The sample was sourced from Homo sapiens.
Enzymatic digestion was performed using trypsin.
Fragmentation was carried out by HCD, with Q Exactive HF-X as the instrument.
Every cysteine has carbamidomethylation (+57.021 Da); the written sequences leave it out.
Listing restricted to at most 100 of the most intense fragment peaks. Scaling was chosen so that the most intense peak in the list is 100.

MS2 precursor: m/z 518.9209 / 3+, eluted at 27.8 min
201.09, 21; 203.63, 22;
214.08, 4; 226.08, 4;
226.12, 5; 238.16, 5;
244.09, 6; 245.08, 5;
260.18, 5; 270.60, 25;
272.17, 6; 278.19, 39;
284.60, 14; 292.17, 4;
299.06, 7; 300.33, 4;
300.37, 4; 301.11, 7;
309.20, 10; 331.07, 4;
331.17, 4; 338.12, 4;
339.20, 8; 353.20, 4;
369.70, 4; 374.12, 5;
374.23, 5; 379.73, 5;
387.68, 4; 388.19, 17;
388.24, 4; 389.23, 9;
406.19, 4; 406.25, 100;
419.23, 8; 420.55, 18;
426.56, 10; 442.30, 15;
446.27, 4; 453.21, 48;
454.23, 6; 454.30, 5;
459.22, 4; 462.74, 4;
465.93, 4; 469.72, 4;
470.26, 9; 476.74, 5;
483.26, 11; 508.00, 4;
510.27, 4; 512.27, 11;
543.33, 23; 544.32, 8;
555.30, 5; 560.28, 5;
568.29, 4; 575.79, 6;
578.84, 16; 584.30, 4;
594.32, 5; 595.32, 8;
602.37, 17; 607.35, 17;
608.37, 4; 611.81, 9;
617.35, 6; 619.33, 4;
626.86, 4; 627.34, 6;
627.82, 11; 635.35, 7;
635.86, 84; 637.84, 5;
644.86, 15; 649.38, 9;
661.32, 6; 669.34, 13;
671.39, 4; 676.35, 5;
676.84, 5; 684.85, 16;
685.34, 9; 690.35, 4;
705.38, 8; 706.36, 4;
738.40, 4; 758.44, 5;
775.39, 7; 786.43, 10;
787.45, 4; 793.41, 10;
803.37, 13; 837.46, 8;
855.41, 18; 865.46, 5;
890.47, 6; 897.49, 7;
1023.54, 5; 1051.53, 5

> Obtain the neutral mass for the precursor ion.
1553.741 Da, i.e. (m/z − 1.00728) × 3.

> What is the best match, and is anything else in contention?
DAGGPR(+6)PES(ph)PVPAGR(+6)
Certainty: almost certain
Competing matches: none

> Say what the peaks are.
203.63	y4 2+
226.08	b3-H2O
226.12	PAG internal
238.16	y2
244.09	b3
292.17	y3-NH3
301.11	b4
309.20	y3
374.23	GGPR(+6) internal
388.24	y4-H2O
389.23	y4-NH3
406.25	y4
476.74	b10-H3PO4 2+
578.84	y11-H3PO4 2+
602.37	y6
607.35	y12-H3PO4 2+
627.82	y11 2+
635.86	y13-H3PO4 2+
671.39	y7-H3PO4
684.85	y13 2+
855.41	b9-H3PO4
897.49	y9-H3PO4
1051.53	b11-H3PO4

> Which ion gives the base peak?
m/z 406.25 is assigned as y4, that is, the last 4 residues (PAGR), charge 1+.

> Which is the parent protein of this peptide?
Phosphatidylserine synthase 2 (PTDSS2, Q9BVG9), residues 8 to 22.